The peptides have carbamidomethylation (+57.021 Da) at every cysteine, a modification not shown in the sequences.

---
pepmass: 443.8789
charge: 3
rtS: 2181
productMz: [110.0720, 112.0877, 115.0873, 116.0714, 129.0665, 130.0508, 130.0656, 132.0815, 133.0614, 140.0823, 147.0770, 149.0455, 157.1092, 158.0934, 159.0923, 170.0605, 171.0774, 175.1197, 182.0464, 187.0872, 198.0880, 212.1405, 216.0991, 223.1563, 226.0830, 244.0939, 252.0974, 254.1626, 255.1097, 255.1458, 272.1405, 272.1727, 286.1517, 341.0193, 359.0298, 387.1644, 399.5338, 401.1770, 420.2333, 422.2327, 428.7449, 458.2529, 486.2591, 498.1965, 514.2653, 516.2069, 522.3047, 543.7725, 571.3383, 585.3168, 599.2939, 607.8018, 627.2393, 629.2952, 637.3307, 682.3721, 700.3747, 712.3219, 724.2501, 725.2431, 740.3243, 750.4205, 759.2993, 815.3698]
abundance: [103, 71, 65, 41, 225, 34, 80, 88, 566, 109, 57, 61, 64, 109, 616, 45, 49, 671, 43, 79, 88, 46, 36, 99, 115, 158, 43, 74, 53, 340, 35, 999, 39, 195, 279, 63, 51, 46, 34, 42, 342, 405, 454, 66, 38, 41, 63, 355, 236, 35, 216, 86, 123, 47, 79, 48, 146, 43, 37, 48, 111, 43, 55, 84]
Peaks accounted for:
mz,ion
175.1197,y1 +R
272.1727,y2 +P
458.2529,y3 +W
571.3383,y4 +L
700.3747,y5 +E
428.7449,y6++ +R
486.2591,y7++ +D
543.7725,y8++ +D
607.8018,y9++ +Q
244.0939,b2 +N[Deamidated]Q
759.2993,b6
157.1092,y1-H2O
158.0934,y1-NH3
254.1626,y2-H2O
255.1458,y2-NH3
682.3721,y5-H2O
420.2333,y6-NH3++
599.2939,y9-NH3++
226.0830,b2-H2O
216.0991,a2
286.1517,int RE
387.1644,int DDR
401.1770,int DRE
514.2653,int DREL
516.2069,int DDRE
585.3168,int RELW
112.0877,immonium R-NH3
159.0923,immonium W
Likeliest peptide: N[Deamidated]QDDRELWPR
Match probability: 95%
Chemical formula: C56H84N18O20
Calculated mass: 1328.6109 Da
Backbone bonds with an ion: 9 of 9
Protein's organism: Homo sapiens
Neutral mass: 1328.615 Da
Residues whose order the peaks leave open: none

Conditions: Sample from Homo sapiens. The digesting enzyme was trypsin. Method used for fragmentation: HCD.